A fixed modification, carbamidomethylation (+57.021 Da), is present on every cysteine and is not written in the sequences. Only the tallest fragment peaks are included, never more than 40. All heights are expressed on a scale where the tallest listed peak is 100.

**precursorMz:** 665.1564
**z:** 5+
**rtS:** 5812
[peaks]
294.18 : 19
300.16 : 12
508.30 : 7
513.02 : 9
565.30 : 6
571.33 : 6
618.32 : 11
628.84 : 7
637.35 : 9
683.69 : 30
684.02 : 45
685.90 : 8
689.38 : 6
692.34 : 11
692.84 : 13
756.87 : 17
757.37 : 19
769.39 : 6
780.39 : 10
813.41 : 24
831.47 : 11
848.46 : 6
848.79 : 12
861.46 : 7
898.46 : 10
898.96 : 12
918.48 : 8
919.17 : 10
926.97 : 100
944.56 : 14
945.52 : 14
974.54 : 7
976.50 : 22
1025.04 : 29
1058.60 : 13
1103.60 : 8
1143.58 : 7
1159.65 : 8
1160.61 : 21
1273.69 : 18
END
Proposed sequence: IGELVRYLNTNPVGGLLEYARSHGFAAEFK - 0.99
Modifications: none; Molecular formula: C152H233N41O43; Monoisotopic mass: 3320.7306 Da; Precursor error: +4.5 ppm; Bond coverage: 15 of 29; From protein: Double-stranded RNA-specific adenosine deaminase (ADAR, P55265); Observed mass: 3320.746 Da; Order not fixed by the main ion series: I1-E3, L4-Y7, G15-L16, Y19-H23, G24-F25, A26-E28, F29-K30
Peak annotations: 294.18 y2; 300.16 b3; 565.30 y5; 618.32 y17(3+); 628.84 b11-NH3(2+); 637.35 b11(2+); 683.69 y19(3+); 684.02 y19(3+) iso1; 692.34 y12(2+); 692.84 y12(2+) iso1; 756.87 y13(2+); 757.37 y13(2+) iso1; 769.39 y7; 813.41 y14(2+); 831.47 b7; 898.46 y16(2+); 898.96 y16(2+) iso1; 926.97 y17(2+); 944.56 b8; 976.50 y18(2+); 1025.04 y19(2+); 1058.60 b9; 1159.65 b10; 1273.69 b11

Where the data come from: The material is from Homo sapiens. Recorded for this sample: strain: U2OS; treatment: hydroxyurea; time: 24 h; extract: His10-SUMO-2 conjugate purification (denaturing). Cleaved with trypsin. Which fragmentation method? HCD.